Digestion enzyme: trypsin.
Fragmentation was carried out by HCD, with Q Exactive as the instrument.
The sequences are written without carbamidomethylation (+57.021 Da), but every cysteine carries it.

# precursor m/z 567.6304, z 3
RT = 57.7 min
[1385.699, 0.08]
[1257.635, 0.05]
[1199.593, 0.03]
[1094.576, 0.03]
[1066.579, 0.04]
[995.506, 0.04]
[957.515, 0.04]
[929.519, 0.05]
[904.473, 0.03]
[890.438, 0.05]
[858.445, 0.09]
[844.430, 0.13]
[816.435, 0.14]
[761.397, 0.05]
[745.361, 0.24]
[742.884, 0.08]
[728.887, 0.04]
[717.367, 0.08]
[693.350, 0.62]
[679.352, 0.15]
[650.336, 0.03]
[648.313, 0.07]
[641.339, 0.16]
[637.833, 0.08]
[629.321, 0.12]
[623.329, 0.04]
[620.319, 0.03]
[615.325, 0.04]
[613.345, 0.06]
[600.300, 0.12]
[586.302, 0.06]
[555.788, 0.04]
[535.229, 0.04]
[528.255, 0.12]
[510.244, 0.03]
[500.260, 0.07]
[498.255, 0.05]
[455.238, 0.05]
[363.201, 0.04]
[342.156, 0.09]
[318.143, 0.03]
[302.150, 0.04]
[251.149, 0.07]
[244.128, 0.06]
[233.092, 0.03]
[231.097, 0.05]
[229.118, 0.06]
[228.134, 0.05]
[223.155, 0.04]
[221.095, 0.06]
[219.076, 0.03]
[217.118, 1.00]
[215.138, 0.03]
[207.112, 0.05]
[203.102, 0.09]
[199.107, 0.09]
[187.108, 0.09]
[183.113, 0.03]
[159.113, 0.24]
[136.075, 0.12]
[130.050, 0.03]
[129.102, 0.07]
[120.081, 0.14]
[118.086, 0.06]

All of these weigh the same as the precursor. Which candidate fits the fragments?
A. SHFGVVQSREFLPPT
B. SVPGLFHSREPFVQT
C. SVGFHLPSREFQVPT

SVGFHLPSREFQVPT, choice C. Number of matched b and y ions: 3 for A, 2 for B and 11 for C.

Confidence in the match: 99%
Annotated peaks: 120.08 = immonium F, 159.11 = a_2, 187.11 = b_2, 199.11 = y_2-18, 217.12 = y_2, 223.16 = int. HL-28, 228.13 = int. QV, 244.13 = b_3, 251.15 = int. HL, 342.16 = int. GFH, 455.24 = int. GFHL, 500.26 = a_5, 510.24 = b_5-18, 528.26 = b_5, 555.79 = b_10^2, 613.35 = a_6, 620.32 = b_11-18^2, 623.33 = b_6-18, 629.32 = b_11^2, 641.34 = b_6, 693.35 = b_12^2, 742.88 = b_13^2, 745.36 = int. PSREFQ, 858.45 = y_7-18, 1257.64 = b_11, 1385.70 = b_12